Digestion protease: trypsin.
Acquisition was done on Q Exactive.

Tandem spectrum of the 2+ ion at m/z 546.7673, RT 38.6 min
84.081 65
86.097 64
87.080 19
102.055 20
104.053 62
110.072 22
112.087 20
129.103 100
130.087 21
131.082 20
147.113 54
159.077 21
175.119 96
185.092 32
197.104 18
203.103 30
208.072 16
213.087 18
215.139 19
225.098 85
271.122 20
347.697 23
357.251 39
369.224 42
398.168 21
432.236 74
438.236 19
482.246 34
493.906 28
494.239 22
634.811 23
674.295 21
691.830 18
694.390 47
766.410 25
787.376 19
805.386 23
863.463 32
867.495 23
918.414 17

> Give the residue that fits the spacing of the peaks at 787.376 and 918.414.
The difference is 131.038, which corresponds to methionine (M), residue mass 131.040.

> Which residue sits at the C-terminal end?
That is arginine (R).

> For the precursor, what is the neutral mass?
That works out to 1091.520 Da: (m/z − 1.00728) × 2.

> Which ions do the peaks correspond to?
175.119 [y1], 805.386 [y6], 674.295 [b5], 787.376 [b6], 918.414 [b7], 271.122 [b2-NH3], 86.097 [imm L/I], 102.055 [imm E], 104.053 [imm M], 112.087 [imm R-NH3]

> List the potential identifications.
MRQEELMR - 99%

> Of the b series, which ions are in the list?
b5, b6 and b7.

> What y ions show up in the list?
y1 and y6.

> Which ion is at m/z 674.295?
That's b5 at m/z 674.295, in other words the first 5 residues (MRQEE), charge 1+.

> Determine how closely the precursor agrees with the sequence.
Calculated m/z: 546.7681; error: -1.4 ppm.